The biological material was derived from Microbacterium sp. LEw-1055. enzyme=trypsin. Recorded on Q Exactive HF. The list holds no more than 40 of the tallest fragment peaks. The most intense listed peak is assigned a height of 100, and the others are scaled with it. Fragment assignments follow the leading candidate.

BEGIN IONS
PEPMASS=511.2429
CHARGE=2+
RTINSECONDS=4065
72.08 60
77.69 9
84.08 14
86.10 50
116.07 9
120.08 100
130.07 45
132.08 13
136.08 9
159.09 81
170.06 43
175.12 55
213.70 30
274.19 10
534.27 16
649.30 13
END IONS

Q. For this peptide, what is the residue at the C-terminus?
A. Arginine (R).

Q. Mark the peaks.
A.
ion	m/z
y1	175.12
y2	274.19
y4	534.27
y5	649.30
imm V	72.08
imm W	159.09

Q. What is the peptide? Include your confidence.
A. WSVDEMVR, probability 99%

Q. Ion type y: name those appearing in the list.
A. y1, y2, y4 and y5.

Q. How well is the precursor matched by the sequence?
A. Taking 511.2422 as the calculated m/z, the error equals +1.4 ppm.

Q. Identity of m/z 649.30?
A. Peak at m/z 649.30, assigned y5: the last 5 residues (DEMVR), charge 1+.

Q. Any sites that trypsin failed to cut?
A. No, none.